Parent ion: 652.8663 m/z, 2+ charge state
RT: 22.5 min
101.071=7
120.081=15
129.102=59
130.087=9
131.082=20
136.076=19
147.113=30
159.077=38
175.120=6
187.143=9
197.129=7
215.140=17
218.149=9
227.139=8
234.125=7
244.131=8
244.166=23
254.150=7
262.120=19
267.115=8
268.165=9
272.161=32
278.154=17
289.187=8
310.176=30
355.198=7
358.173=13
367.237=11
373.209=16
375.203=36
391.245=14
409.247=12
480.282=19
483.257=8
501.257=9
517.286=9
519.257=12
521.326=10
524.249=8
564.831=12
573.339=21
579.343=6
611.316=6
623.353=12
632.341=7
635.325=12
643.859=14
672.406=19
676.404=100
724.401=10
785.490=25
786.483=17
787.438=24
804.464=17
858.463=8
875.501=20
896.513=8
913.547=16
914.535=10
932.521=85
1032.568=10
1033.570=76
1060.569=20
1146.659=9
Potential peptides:
1. SALTGAQPVAVYK 99%
Mods: none; Chemical formula: C59H97N15O18; Calculated mass: 1303.7136 Da; Precursor error: +3.4 ppm; Share of listed intensity explained: 66%; Bond coverage: 10 of 12; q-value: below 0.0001; Protein: DSBA oxidoreductase (Celly_0375, F0RI84); Location: 193-205; Taxon: Cellulophaga lytica; Observed mass: 1303.718 Da; Order not shown by the fragments: S1-A2, P8-V9
Assigned peaks:
imm. Q: 101.071
y1-H2O: 129.102
y1-NH3: 130.087
a2: 131.082
imm. Y: 136.076
y1: 147.113
b2: 159.077
internal LT-CO: 187.143
internal PV: 197.129
internal LT: 215.140
a3: 244.166
b3-H2O: 254.150
internal PVA: 268.165
b3: 272.161
y2: 310.176
b4-H2O: 355.198
internal TGAQ: 358.173
internal PVAV: 367.237
b4: 373.209
y3: 409.247
y4: 480.282
b6-H2O: 483.257
y10²⁺: 517.286
y11-H2O²⁺: 564.831
b7-H2O: 611.316
prec-H2O²⁺: 643.859
y6: 676.404
y7-NH3: 787.438
y7: 804.464
y8: 875.501
y9: 932.521
y10: 1033.570
y11: 1146.659

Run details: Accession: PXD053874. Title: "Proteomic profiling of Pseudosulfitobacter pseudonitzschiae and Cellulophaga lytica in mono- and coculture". The study's record names Cellulophaga lytica and Pseudosulfitobacter pseudonitzschiae. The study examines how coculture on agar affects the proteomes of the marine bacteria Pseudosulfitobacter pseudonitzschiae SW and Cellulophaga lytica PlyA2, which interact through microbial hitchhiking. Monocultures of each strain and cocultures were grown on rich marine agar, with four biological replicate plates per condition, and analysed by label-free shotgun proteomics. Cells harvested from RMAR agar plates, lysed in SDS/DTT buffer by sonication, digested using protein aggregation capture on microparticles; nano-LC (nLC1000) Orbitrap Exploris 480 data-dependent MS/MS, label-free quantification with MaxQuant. The proteins had been digested by trypsin. Spectra were recorded on Orbitrap Exploris 480 using HCD fragmentation.